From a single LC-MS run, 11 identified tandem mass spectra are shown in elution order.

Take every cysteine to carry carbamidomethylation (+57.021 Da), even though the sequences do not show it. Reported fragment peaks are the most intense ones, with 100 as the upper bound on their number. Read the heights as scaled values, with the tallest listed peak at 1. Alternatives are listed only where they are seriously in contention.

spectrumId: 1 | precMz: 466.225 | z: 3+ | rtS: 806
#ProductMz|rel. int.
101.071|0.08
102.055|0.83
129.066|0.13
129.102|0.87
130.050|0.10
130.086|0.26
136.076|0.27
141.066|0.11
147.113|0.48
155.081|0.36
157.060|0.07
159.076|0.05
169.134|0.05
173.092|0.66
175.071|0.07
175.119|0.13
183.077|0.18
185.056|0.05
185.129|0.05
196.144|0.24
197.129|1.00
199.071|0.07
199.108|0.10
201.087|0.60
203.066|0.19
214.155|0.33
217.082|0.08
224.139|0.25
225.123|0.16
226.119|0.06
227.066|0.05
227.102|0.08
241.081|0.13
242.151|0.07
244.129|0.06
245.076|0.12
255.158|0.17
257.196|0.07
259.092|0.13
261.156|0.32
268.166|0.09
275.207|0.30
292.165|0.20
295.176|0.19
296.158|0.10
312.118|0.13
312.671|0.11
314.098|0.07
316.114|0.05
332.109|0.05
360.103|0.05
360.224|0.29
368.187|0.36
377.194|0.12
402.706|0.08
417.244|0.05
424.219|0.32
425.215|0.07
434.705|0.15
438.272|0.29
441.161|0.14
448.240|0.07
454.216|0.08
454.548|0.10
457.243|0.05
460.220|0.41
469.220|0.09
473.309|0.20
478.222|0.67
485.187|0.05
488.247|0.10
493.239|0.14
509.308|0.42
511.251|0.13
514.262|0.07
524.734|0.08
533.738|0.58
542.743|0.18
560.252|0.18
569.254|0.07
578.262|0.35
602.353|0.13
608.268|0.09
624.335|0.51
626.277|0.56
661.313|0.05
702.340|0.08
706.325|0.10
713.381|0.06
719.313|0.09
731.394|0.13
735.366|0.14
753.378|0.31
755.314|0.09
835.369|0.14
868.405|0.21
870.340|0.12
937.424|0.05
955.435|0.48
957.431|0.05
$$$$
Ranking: {"QLAESDEDAYKK": "99%"}
Modified residues: none | Matched intensity: 70% | Backbone bonds with an ion: 10 of 11 | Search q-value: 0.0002
Identified fragments: 129.102 [y1-18], 102.055 [immonium E], 478.222 [y8^2], 173.092 [internal AE-28], 201.087 [internal AE], 533.738 [y9-18^2], 626.277 [b6-18], 624.335 [y5], 147.113 [y1], 955.435 [y8], 509.308 [y4], 460.220 [parent-18^3], 368.187 [y6-18^2], 578.262 [y10^2], 214.155 [a2], 424.219 [b4-18], 753.378 [y6], 275.207 [y2], 438.272 [y3], 136.076 [immonium Y], 130.086 [y1-17], 224.139 [b2-18], 868.405 [y7], 292.165 [internal YK], 295.176 [b3-18], 203.066 [internal SD], 183.077 [internal AE-18], 542.743 [y9^2], 255.158 [y4^2], 225.123 [b2-17], 434.705 [y7^2], 735.366 [y6-18], 511.251 [b5-18], 377.194 [y6^2], 870.340 [b8-18], 245.076 [internal DE], 312.671 [y5^2], 296.158 [b3-17], 469.220 [y8-18^2], 755.314 [b7-18], 101.071 [a1], 217.082 [internal ES], 242.151 [b2], 199.071 [internal ES-18], 257.196 [y2-18], 175.071 [internal SD-28], 569.254 [y10-18^2], 314.098 [internal ESD-18], 332.109 [internal ESD], 360.103 [internal DED], 185.056 [internal SD-18], 227.066 [internal DE-18], 185.129 [internal LA], 316.114 [internal EDA], 937.424 [y8-18]

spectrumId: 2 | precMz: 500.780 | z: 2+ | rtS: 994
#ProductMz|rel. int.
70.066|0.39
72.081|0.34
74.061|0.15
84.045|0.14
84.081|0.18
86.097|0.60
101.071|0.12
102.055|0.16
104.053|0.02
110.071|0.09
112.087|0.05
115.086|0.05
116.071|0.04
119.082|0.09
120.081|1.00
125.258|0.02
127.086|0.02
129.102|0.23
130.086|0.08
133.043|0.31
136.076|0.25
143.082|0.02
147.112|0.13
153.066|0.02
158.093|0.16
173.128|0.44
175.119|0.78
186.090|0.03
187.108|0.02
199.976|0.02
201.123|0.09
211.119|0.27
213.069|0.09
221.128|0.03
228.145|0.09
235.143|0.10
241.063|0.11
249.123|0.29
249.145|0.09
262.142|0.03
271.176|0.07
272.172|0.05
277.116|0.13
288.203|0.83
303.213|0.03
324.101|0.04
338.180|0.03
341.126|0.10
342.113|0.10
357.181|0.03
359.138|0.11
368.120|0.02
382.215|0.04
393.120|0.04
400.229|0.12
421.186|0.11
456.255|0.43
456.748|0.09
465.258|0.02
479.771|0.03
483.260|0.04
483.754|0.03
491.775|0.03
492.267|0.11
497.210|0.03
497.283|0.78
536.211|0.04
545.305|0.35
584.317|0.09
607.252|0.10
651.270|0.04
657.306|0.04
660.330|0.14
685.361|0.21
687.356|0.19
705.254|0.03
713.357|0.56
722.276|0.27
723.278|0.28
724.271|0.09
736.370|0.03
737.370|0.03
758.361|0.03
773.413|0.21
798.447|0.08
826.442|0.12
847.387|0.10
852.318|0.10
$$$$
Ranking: {"ARLDQELR": "99%"}
Modified residues: none | Matched intensity: 42% | Backbone bonds with an ion: 7 of 7 | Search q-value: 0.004
Identified fragments: 288.203 [y2], 175.119 [y1], 86.097 [immonium L/I], 713.357 [b6], 456.255 [b4], 545.305 [y4], 211.119 [b2-17], 685.361 [a6], 773.413 [y6], 158.093 [y1-17], 102.055 [immonium E], 660.330 [y5], 84.045 [immonium E-18], 826.442 [b7], 101.071 [immonium Q], 492.267 [parent-17^2], 456.748 [y7-17^2], 584.317 [b5], 228.145 [b2], 798.447 [a7], 271.176 [y2-17], 112.087 [immonium R-17], 491.775 [parent-18^2], 357.181 [b6^2], 465.258 [y7^2]

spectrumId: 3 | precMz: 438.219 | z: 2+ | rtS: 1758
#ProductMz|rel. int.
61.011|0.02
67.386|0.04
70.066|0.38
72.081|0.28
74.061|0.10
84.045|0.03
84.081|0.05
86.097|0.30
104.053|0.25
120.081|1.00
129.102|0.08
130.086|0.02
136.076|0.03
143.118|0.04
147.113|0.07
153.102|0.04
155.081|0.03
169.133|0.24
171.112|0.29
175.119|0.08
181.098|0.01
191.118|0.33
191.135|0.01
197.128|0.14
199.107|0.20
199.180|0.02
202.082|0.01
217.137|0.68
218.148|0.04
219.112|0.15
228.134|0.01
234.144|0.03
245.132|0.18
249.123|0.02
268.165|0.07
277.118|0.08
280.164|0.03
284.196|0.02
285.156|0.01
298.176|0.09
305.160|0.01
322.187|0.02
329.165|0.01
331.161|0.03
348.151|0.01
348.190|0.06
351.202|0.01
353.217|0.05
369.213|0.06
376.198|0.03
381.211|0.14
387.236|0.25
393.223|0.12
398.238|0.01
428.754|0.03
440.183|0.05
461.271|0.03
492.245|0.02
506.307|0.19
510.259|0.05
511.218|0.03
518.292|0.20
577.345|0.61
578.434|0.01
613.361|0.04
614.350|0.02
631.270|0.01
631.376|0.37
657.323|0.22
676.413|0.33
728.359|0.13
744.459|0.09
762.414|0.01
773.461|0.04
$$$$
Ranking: {"FAFEYAK": "99%"}
Modified residues: none | Matched intensity: 28% | Backbone bonds with an ion: 6 of 6 | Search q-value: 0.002
Identified fragments: 120.081 [immonium F], 191.118 [a2], 657.323 [y5], 219.112 [b2], 381.211 [y3], 728.359 [y6], 129.102 [y1-18], 147.113 [y1], 510.259 [y4], 440.183 [internal FEY], 84.081 [immonium K-17], 218.148 [y2], 136.076 [immonium Y], 84.045 [immonium E-18], 511.218 [internal AFEY], 130.086 [y1-17], 492.245 [y4-18], 348.151 [internal AFE], 329.165 [y5^2]

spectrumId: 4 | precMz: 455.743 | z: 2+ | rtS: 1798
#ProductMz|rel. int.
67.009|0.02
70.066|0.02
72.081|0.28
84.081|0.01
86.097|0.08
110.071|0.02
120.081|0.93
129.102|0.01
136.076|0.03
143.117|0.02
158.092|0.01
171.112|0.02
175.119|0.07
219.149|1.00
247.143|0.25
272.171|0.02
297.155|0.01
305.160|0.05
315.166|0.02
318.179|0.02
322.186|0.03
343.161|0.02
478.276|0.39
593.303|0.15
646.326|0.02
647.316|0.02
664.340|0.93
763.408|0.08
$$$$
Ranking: {"FVADGVFR": "99%"}
Modified residues: none | Matched intensity: 95% | Backbone bonds with an ion: 6 of 7 | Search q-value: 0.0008
Identified fragments: 219.149 [a2], 664.340 [y6], 120.081 [immonium F], 478.276 [y4], 72.081 [immonium V], 247.143 [b2], 593.303 [y5], 763.408 [y7], 175.119 [y1], 305.160 [y2-17], 322.186 [y2], 647.316 [y6-17], 143.117 [internal VA-28], 171.112 [internal VA], 318.179 [b3], 646.326 [y6-18], 343.161 [internal VADG], 297.155 [y5^2], 158.092 [y1-17]

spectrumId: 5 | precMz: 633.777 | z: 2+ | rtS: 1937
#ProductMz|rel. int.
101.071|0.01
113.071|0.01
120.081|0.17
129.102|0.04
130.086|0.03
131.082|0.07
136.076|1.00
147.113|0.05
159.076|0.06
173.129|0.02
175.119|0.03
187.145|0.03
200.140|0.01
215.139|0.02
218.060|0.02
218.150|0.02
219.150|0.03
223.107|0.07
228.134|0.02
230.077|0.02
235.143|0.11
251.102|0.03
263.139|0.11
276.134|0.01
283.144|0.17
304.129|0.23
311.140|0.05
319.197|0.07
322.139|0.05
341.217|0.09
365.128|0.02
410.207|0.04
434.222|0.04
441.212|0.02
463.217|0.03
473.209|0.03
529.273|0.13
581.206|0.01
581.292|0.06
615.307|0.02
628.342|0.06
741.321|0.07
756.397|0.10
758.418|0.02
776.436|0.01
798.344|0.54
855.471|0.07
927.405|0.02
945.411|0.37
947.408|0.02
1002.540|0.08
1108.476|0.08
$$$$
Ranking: {"ASYFGCFDTAK": "99%"}
Modified residues: only the fixed ones | Matched intensity: 75% | Backbone bonds with an ion: 9 of 10 | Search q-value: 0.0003
Identified fragments: 136.076 [immonium Y], 798.344 [y7], 945.411 [y8], 304.129 [b3-18], 283.144 [internal YF-28], 120.081 [immonium F], 1108.476 [y9], 131.082 [a2], 223.107 [internal SY-28], 741.321 [y6], 319.197 [y3], 159.076 [b2], 581.292 [y5], 322.139 [b3], 147.113 [y1], 311.140 [internal YF], 129.102 [y1-18], 434.222 [y4], 473.209 [y8^2], 130.086 [y1-17], 251.102 [internal SY], 218.150 [y2], 927.405 [y8-18], 218.060 [internal GC], 365.128 [internal FGC], 200.140 [y2-18]

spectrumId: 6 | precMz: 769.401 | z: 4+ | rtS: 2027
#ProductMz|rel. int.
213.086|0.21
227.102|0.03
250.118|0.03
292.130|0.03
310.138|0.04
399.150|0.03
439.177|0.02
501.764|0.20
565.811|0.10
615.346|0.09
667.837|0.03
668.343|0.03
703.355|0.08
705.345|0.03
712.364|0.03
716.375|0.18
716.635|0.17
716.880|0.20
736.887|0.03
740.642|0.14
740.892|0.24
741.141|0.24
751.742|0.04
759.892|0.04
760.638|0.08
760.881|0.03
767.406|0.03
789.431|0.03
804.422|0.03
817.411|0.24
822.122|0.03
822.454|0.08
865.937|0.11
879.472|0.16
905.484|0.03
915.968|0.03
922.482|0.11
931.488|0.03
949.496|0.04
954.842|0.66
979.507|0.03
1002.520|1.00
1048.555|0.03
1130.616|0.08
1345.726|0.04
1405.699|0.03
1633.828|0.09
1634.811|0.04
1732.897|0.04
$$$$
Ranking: {"DPPEGDVIRPQNVEAIDVKPTVNTESVR": "90%"}
Modified residues: none | Matched intensity: 72% | Backbone bonds with an ion: 12 of 27 | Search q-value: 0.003
Identified fragments: 1002.520 [y9], 954.842 [y26^3], 741.141 [y27^4 2nd isotope], 740.892 [y27^4 isotope], 213.086 [b2], 501.764 [y9^2], 716.375 [y26^4], 879.472 [y24^3], 740.642 [y27^4], 922.482 [y25^3], 865.937 [b16^2], 565.811 [y10^2], 615.346 [y11^2], 822.454 [y22^3 isotope], 1130.616 [y10], 310.138 [b3], 227.102 [internal PE], 822.122 [y22^3], 804.422 [y7], 399.150 [internal PEGD], 705.345 [y6], 292.130 [b3-18], 1048.555 [y19^2], 439.177 [b4]

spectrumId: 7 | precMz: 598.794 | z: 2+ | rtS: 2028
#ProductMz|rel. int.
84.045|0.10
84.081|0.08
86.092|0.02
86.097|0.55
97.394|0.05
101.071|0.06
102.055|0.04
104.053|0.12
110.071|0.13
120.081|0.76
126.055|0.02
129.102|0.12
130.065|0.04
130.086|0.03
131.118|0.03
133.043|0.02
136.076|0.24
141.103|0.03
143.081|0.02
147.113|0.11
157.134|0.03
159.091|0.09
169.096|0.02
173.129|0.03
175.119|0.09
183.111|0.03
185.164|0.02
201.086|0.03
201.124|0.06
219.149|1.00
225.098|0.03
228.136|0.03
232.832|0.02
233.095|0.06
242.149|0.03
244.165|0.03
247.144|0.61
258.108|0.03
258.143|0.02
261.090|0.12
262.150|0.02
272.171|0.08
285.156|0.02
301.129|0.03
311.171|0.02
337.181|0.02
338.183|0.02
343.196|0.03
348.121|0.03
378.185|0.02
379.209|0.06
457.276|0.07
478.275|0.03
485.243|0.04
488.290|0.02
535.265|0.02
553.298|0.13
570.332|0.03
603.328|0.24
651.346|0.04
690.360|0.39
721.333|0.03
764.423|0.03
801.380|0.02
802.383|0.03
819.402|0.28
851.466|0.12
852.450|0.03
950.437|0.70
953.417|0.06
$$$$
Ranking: {"FVMESPMISR": "99%"}
Modified residues: none | Matched intensity: 70% | Backbone bonds with an ion: 6 of 9 | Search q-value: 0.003
Identified fragments: 219.149 [a2], 120.081 [immonium F], 950.437 [y8], 247.144 [b2], 86.097 [immonium L/I], 690.360 [y6], 819.402 [y7], 603.328 [y5], 104.053 [immonium M], 261.090 [internal ME], 84.045 [immonium E-18], 175.119 [y1], 201.124 [internal IS], 233.095 [internal ME-28], 102.055 [immonium E], 173.129 [internal IS-28], 348.121 [internal MES], 183.111 [internal IS-18], 802.383 [y7-17], 262.150 [y2], 378.185 [b3]

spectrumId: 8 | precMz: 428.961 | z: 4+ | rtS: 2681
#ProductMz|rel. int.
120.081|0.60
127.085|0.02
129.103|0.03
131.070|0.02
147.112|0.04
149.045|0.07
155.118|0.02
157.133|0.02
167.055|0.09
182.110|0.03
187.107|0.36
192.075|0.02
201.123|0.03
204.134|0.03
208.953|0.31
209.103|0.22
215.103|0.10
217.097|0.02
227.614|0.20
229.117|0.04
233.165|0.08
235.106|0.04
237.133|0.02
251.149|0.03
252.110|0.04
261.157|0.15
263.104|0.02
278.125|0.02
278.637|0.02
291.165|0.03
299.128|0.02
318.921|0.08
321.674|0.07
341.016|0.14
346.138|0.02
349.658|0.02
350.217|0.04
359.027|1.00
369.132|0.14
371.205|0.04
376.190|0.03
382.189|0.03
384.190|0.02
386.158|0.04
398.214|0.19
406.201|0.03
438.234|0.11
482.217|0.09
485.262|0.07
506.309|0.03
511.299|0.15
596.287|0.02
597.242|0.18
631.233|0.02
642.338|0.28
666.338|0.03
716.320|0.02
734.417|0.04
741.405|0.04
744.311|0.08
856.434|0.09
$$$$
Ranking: {"AHCIDFLDVMLHNK": "99%"}
Modified residues: only the fixed ones | Matched intensity: 54% | Backbone bonds with an ion: 12 of 13 | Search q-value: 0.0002
Identified fragments: 120.081 [immonium F], 187.107 [internal DV-28], 642.338 [y5], 209.103 [b2], 398.214 [y3], 597.242 [b5], 511.299 [y4], 261.157 [y2], 369.132 [b3], 215.103 [internal DV], 856.434 [y7], 482.217 [b4], 744.311 [b6], 321.674 [y5^2], 485.262 [y8^2], 741.405 [y6], 229.117 [internal ID], 235.106 [internal DF-28], 147.112 [y1], 371.205 [y6^2], 252.110 [internal HN], 201.123 [internal ID-28], 382.189 [internal MLH], 129.103 [y1-18], 251.149 [internal LH], 299.128 [b5^2], 716.320 [a6], 263.104 [internal DF]
Probable second peptide in the scan: VHLVGLDIFSGK, charge 3, m/z 428.92; its peaks: 204.134 [y2], 237.133 [b2], 291.165 [y3], 350.217 [b3], 438.234 [y4], 506.309 [b5], 734.417 [b7]

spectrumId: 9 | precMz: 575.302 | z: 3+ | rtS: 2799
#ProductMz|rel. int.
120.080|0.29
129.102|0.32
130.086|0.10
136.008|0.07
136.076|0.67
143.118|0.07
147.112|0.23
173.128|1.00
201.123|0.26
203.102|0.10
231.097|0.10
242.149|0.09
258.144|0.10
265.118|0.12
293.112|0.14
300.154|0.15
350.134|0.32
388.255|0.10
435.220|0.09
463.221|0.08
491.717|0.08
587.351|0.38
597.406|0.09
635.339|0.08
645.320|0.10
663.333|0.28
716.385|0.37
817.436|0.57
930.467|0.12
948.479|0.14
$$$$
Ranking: {"SLYEGLIMTEAQLQK": "99%"}
Modified residues: none | Matched intensity: 90% | Backbone bonds with an ion: 8 of 14 | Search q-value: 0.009
Identified fragments: 173.128 [a2], 136.076 [immonium Y], 817.436 [y7], 587.351 [y5], 716.385 [y6], 350.134 [internal YEG], 129.102 [y1-18], 663.333 [b6], 201.123 [b2], 147.112 [y1], 300.154 [internal EGL], 948.479 [y8], 293.112 [internal YE], 930.467 [y8-18], 265.118 [internal YE-28], 258.144 [y2-17], 231.097 [internal TE], 388.255 [y3], 130.086 [y1-17], 645.320 [b6-18], 203.102 [internal TE-28], 242.149 [internal QL], 635.339 [a6], 463.221 [internal LYEG]

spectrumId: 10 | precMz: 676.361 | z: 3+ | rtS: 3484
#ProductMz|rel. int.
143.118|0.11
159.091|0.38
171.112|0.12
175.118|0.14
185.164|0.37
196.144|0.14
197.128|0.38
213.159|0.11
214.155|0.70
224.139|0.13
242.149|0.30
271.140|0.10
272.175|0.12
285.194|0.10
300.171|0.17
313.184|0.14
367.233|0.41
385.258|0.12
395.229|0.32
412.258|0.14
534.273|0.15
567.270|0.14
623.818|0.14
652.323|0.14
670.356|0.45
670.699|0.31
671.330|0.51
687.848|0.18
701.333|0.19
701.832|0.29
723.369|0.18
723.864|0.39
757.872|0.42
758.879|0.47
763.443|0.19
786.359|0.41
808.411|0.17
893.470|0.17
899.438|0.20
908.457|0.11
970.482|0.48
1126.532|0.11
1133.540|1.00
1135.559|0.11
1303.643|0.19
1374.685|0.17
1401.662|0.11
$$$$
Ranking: {"QIGLVAAAGIYALDHMVER": "99%"}
Modified residues: none | Matched intensity: 69% | Backbone bonds with an ion: 14 of 18 | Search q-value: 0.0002
Identified fragments: 1133.540 [y9], 214.155 [a2], 671.330 [y5], 970.482 [y8], 758.879 [y14^2], 670.356 [parent-18^3], 786.359 [y6], 185.164 [internal LV-28], 395.229 [b4-17], 670.699 [parent-17^3], 242.149 [b2], 899.438 [y7], 763.443 [b9-18], 1303.643 [y11], 723.369 [y13^2], 687.848 [y12^2], 1374.685 [y12], 808.411 [y15^2], 893.470 [y17^2], 534.273 [y4], 175.118 [y1], 567.270 [y9^2], 623.818 [y10^2], 412.258 [b4], 652.323 [y11^2], 224.139 [b2-18], 171.112 [internal IG], 213.159 [internal LV], 143.118 [internal IG-28], 271.140 [internal AAAG]

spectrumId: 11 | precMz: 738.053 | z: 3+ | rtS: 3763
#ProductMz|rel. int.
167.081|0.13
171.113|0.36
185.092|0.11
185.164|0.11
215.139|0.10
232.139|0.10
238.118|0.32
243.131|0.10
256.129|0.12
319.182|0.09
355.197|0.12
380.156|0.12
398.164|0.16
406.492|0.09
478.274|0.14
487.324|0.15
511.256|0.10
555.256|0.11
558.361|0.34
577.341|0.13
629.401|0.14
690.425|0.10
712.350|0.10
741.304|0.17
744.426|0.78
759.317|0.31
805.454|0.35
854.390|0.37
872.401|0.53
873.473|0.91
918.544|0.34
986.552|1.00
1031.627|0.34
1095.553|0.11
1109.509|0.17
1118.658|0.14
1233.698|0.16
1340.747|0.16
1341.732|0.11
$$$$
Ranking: {"EGQTIDDIPSAVLEDAAQLVK": "90%"}
Modified residues: none | Matched intensity: 70% | Backbone bonds with an ion: 8 of 20 | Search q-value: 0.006
Identified fragments: 986.552 [y9], 873.473 [y8], 744.426 [y7], 872.401 [b8], 854.390 [b8-18], 171.113 [internal AV], 558.361 [y5], 238.118 [internal PSA-18], 759.317 [b7], 741.304 [b7-18], 1109.509 [b11-18], 398.164 [b4-18], 1340.747 [y13], 487.324 [y4], 629.401 [y6], 167.081 [internal PS-18], 256.129 [internal PSA], 355.197 [internal PSAV], 185.092 [internal PS], 511.256 [b5-18], 215.139 [internal TI]

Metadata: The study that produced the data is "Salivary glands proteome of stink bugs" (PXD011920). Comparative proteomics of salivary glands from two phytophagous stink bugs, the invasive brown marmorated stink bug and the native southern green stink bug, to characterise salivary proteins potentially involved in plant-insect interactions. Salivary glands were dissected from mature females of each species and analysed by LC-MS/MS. Recorded for this sample: material: salivary glands (mature females); extract: soluble protein, trypsin digest. Proteins were digested with trypsin. Note that the instrument was Q Exactive Plus.